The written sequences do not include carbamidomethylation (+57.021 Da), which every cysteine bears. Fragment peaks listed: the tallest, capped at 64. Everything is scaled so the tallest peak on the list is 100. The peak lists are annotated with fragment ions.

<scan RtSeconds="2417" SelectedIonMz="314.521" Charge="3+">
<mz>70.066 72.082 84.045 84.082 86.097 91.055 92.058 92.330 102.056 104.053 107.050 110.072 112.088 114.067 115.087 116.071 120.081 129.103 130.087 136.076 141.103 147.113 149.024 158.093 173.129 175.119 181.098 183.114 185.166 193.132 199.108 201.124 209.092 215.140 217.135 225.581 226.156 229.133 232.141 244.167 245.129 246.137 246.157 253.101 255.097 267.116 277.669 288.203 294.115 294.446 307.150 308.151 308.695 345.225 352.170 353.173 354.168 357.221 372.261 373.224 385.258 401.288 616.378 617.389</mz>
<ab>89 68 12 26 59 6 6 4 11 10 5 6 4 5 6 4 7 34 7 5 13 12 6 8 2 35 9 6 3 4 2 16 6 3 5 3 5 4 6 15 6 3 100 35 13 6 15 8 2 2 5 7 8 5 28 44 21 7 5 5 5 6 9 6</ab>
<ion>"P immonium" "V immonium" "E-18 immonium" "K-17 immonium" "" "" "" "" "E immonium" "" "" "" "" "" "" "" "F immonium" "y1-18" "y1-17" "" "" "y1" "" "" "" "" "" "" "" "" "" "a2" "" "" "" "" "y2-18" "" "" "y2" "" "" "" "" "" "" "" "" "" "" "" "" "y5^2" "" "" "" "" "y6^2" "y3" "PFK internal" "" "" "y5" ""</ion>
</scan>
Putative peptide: VEPPFKPK
P(correct): 98%
Molecular formula: C46H72N10O11
Theoretical neutral mass: 940.5382 Da
Explained intensity: 38%
Source protein: Protein kinase C delta type (Prkcd, P28867)
Position in protein: 614-621
Taxon: Mus musculus
Measured neutral mass: 940.541 Da

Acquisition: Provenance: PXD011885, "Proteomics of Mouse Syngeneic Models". Sample origin: Mus musculus. The enzyme used for digestion was trypsin. MS instrument: Q Exactive | fragmentation: HCD.